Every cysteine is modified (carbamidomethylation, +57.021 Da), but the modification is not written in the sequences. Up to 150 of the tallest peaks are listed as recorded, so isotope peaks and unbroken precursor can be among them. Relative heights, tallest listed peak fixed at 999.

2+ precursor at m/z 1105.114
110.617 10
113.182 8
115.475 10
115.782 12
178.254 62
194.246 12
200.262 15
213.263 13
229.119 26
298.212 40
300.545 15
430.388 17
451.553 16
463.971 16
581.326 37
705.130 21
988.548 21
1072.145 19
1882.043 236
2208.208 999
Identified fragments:
- 229.119: b2
- 298.212: y2
- 581.326: y5
- 988.548: y9
- 1882.043: y18
Proposed peptides:
1. DIVPGDIVEIAVGDK(+8.01)VPADIR(+10.01) - high
Modifications: a heavy SILAC label on K15 and a heavy SILAC label on R21
Formula: C85[13C]12H163N19[15N]6O32
Theoretical neutral mass: 2208.2121 Da
Share of listed intensity explained: 22%
Cleavages seen: 5 of 20
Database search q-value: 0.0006
Species: Homo sapiens
Observed mass: 2208.213 Da

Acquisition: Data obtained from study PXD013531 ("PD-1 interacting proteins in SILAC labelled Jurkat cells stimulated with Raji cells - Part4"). Sample origin: Homo sapiens. Jurkat-PD-1-OST cells mixed with SILAC heavy (Lys8/Arg10) Raji cells plus SEE, lysed in n-dodecyl-β-maltoside, Strep-Tactin affinity purification, trypsin digestion; Orbitrap Fusion Lumos HCD data-dependent acquisition. Sample details: strain: Jurkat T cells with heavy-labelled Raji B cells; material: PD-1-OST affinity-purified complexes from cell lysate; extract: Strep-Tactin affinity purification. The peptides result from digestion with trypsin. Instrument = Orbitrap Fusion Lumos. Fragment peaks have been charge-reduced to 1+ wherever their charge could be determined.